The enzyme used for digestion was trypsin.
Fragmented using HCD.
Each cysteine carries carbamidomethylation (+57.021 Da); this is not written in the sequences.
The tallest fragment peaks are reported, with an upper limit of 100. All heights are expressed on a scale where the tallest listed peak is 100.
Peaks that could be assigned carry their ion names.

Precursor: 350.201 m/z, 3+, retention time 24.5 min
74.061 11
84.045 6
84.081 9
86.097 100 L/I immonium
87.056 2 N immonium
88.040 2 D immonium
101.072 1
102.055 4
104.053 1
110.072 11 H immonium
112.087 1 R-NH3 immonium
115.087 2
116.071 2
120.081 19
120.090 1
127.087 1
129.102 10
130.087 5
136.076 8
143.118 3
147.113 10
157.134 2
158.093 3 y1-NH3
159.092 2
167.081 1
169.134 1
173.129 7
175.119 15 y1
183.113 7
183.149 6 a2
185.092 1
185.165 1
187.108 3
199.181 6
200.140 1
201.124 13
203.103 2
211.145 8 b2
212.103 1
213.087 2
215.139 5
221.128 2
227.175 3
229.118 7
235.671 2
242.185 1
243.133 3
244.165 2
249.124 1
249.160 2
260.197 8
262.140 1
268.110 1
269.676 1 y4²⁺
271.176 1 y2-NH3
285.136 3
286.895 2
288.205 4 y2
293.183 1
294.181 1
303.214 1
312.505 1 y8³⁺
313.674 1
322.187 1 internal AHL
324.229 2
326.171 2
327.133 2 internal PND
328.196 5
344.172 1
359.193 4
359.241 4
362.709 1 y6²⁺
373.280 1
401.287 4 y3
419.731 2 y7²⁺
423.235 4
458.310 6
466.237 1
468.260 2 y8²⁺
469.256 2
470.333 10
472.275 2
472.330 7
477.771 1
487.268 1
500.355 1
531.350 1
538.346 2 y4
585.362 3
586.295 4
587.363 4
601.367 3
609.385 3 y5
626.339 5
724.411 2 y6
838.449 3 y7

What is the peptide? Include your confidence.
LPNDAHLLR (0.99)